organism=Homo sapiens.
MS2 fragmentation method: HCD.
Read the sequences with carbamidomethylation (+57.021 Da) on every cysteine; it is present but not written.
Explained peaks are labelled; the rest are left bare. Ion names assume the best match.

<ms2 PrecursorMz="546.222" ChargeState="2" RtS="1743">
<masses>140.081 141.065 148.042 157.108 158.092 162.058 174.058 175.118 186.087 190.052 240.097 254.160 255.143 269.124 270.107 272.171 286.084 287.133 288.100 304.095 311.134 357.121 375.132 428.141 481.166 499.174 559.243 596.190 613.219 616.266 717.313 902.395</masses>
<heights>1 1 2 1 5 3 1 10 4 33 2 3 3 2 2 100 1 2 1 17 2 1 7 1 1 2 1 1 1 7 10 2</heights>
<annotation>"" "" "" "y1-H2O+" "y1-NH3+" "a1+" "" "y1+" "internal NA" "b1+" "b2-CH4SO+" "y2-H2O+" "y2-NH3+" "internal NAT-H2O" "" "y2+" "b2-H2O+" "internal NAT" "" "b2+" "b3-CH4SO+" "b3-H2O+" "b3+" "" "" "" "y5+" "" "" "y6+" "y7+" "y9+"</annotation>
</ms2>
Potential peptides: {"(ac)-M(ox)NATGGDDPR": "99%"}
PTMs: acetylation on the N-terminus and oxidation on M1
Calculated monoisotopic mass: 1090.4349 Da
Backbone bonds with an ion: 7 of 9
Protein: E3 ubiquitin-protein ligase parkin (PRKN, O60260)
Neutral mass: 1090.429 Da